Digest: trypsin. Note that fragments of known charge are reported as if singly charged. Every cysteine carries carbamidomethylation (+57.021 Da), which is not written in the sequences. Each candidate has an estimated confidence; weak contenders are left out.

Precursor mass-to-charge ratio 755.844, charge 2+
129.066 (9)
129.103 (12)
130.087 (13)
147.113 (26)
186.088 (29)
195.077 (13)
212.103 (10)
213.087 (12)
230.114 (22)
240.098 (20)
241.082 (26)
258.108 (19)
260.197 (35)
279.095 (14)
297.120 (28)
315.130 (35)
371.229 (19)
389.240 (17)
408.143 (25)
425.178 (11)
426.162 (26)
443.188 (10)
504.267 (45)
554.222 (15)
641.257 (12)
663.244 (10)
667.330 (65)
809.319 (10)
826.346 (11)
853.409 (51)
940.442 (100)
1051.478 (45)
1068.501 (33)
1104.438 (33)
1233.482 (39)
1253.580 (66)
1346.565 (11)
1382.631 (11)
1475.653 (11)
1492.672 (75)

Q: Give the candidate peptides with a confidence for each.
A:
1) QEGQQSWYDELK [near certain]

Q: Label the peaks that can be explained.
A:
y1-H2O 129.10
y1-NH3 130.09
y1 147.11
int GQ 186.09
a2 230.11
b2-H2O 240.10
b2-NH3 241.08
b2 258.11
y2 260.20
int YD 279.10
b3-H2O 297.12
b3 315.13
y3-H2O 371.23
y3 389.24
int YDE 408.14
b4-H2O 425.18
b4-NH3 426.16
b4 443.19
y4 504.27
b5-NH3 554.22
b6-NH3 641.26
y5 667.33
b7-H2O 826.35
y6 853.41
y7 940.44
y8-NH3 1051.48
y8 1068.50
b9-H2O 1104.44
b10-H2O 1233.48
y10 1253.58
b11-H2O 1346.57
y11 1382.63

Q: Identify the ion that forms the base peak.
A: What appears at m/z 940.442 is y7, namely the last 7 residues (SWYDELK), charge 1+.

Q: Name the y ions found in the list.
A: y1, y2, y3, y4, y5, y6, y7, y8, y10 and y11.

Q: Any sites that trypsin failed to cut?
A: No.